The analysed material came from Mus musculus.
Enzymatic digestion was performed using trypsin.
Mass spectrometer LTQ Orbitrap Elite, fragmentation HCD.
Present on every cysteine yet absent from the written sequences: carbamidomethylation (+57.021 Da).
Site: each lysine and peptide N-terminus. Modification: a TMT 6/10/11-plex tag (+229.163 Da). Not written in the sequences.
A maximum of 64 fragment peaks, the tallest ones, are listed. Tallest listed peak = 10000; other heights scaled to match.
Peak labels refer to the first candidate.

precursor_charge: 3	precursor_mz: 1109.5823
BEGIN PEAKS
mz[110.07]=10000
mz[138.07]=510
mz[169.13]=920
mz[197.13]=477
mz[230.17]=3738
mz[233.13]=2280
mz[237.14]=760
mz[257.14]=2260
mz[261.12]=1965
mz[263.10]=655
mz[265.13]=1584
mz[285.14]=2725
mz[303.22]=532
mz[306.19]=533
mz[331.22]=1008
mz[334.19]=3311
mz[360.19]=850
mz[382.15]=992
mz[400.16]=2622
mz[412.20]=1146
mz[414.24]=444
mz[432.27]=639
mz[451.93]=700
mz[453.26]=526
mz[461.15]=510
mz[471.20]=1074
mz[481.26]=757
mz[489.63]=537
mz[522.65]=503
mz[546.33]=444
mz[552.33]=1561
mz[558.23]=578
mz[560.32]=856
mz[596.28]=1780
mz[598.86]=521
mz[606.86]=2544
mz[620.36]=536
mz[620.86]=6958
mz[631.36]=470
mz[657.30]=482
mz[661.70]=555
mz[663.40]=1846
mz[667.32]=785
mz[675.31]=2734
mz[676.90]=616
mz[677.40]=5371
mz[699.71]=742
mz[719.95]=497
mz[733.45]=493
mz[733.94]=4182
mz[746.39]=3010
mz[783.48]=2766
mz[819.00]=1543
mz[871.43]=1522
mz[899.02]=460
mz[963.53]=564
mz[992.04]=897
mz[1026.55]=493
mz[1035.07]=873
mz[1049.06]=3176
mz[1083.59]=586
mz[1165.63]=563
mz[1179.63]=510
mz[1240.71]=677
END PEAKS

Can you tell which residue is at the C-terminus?
Valine [V].

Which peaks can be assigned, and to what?
  110.07 imm H
  169.13 internal-VP-CO
  197.13 internal-VP
  230.17 tag ion
  233.13 internal-PY-CO
  237.14 internal-VH
  257.14 internal-HF-CO
  261.12 internal-PY
  263.10 internal-FD
  285.14 internal-HF
  303.22 a1
  331.22 b1
  334.19 internal-PVH
  360.19 internal-PYV
  400.16 internal-HFD
  432.27 b2
  461.15 internal-CEGN
  471.20 internal-HFDA
  481.26 internal-PVHF
  552.33 b6^2
  560.32 b3
  596.28 internal-PVHFD
  620.86 b7^2
  631.36 b4
  657.30 y6-H2O
  667.32 internal-PVHFDA
  675.31 y6
  677.40 b8^2
  733.94 b9^2
  746.39 b5
  783.48 b10^2
  819.00 b11^2
  871.43 y8
  899.02 b12^2
  963.53 b13^2
  992.04 b14^2
  1049.06 b15^2
  1240.71 b7

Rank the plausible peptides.
- TTQAN[Deamidated]KHIIVACEGNPYVPVHFDASV [firm]

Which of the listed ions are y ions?
y6 and y8.